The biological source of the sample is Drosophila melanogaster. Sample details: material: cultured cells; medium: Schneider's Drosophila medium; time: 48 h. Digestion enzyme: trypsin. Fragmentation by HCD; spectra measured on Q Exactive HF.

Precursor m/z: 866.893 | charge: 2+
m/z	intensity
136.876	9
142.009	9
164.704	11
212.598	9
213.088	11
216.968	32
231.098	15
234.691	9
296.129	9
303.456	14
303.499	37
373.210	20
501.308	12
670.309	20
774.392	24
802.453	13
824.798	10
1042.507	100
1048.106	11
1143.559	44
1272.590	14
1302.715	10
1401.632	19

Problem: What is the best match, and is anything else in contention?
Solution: ETTEETPEAEDKPEK
Chance of being right: 99%
Alternative assignments: none found

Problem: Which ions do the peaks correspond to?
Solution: b2-H2O at 213.088 | b2 at 231.098 | y3 at 373.210 | y4 at 501.308 | internal PEAEDK at 670.309 | y9 at 1042.507 | y10 at 1143.559 | y11 at 1272.590 | y12 at 1401.632

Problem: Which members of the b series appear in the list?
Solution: b2.

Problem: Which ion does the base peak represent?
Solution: mz=1042.507; ion=y9; description=the last 9 residues (PEAEDKPEK), charge 1+

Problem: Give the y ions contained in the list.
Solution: y3, y4, y9, y10, y11 and y12.

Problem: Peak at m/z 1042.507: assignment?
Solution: The peak at m/z 1042.507 is y9: the last 9 residues (PEAEDKPEK), charge 1+.